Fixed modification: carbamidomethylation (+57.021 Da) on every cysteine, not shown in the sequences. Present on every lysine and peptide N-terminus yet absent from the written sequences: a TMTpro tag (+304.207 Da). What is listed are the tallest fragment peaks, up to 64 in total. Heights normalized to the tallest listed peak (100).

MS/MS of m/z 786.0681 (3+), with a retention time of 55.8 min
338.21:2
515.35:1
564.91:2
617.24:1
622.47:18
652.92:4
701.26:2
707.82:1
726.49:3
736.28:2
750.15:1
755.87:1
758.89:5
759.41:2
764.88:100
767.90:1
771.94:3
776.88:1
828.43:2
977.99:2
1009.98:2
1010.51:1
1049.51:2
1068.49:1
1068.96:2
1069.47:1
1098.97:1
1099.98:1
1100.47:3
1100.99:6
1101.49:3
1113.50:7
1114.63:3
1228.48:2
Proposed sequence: REPTQIVDGNQISM[Oxidation]EYR
Match confidence: fairly confident, 90%
Modifications: oxidation on M14; Matched intensity: 19%; Bonds covered: 4 of 16; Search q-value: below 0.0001; Source protein: Secreted tripeptidyl aminopeptidase (KY5_2903c, A0A291Q868); Species: Streptomyces formicae
Peaks accounted for: 1113.50 [y9], 1228.48 [y10], 564.91 [b7++], 622.47 [b8++], 771.94 [b11++], 1009.98 [b15++], 1114.63 [y9 M+1]

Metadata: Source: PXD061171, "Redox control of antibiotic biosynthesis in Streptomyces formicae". The analysed material came from Streptomyces formicae. Experimental condition: material: whole-cell biomass; medium: SFM agar; time: 5 days growth. Protein digestion was performed with trypsin. Recorded with CID fragmentation (instrument: Orbitrap Eclipse). MS2 resolution: low (0.5 m/z tolerance).